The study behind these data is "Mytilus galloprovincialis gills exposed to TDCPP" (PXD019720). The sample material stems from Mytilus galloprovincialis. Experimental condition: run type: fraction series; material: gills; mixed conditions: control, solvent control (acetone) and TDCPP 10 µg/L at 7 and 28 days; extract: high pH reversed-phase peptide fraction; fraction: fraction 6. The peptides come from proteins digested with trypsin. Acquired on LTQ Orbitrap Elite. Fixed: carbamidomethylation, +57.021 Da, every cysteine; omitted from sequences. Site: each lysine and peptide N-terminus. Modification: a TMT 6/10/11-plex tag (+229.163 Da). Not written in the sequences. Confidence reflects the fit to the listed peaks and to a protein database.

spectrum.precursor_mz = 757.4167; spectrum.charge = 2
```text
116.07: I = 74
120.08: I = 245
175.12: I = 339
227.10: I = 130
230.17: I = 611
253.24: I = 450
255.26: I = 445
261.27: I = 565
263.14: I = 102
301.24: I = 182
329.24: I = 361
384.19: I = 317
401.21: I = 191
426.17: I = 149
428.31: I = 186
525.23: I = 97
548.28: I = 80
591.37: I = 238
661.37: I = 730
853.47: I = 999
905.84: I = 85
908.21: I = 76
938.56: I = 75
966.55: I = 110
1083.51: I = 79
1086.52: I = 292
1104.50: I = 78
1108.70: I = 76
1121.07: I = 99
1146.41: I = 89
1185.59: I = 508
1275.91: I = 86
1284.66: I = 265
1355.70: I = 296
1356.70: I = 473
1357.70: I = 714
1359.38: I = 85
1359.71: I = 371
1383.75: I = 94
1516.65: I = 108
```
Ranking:
1. VVYFDLFPER (prob. 99%)
Mods: only the fixed ones; Elemental formula: C71[13C]4H109N14[15N]O18; Calculated monoisotopic mass: 1512.8180 Da; Mass error: +0.6 ppm; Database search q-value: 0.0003; Protein: Aprataxin and PNK-like factor PBZ domain-containing protein (MGAL_10B039129, A0A8B6FHH6); Position in protein: 200-209; Observed mass: 1512.819 Da; Residues the ladder does not order: F4-D5, P8-E9
Fragment annotation: [(853.47, "b5+"), (661.37, "y5+"), (230.17, "intact tag"), (1185.59, "y9+"), (329.24, "b1+"), (175.12, "y1+"), (384.19, "y3-NH3+"), (1086.52, "y8+"), (120.08, "immonium F"), (591.37, "b3+"), (401.21, "y3+"), (428.31, "b2+"), (301.24, "a1+"), (426.17, "int(YFD)"), (227.10, "int(PE)"), (966.55, "b6+"), (263.14, "int(VY)"), (525.23, "int(VYFD)"), (548.28, "y4+")]